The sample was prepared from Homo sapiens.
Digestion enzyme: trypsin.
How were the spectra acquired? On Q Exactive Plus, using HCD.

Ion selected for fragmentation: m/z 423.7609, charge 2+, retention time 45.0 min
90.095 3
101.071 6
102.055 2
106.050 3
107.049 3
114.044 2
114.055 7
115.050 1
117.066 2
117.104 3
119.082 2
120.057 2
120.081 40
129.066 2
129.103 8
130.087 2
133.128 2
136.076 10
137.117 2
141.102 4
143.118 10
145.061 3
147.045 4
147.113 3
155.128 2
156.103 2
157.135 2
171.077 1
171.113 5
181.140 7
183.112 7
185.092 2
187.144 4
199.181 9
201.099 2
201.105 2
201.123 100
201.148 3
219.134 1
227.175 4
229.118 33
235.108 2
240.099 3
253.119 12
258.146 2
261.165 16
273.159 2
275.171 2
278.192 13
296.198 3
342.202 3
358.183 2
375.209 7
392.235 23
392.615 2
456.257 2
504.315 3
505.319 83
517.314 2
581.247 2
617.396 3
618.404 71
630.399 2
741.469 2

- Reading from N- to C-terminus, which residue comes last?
  R, arginine.

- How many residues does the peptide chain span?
  It has 7 residues.

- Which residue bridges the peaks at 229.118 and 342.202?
  It works out to 113.084, which fits leucine or isoleucine (L/I) (residue mass 113.084).

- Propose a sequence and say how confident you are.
  DLILNPR(+6.02) (very high, 99%)

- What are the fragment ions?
  a2 = 201.123; y4 = 505.319; y5 = 618.404; b2 = 229.118; y3 = 392.235; y2-17 = 261.165; y2 = 278.192; internal-LI-28 = 199.181; y1 = 181.140; y3-17 = 375.209; internal-LI = 227.175; b3 = 342.202

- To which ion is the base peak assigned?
  The peak at m/z 201.123 is assigned to a2, which represents the first 2 residues (DL), charge 1+, minus CO.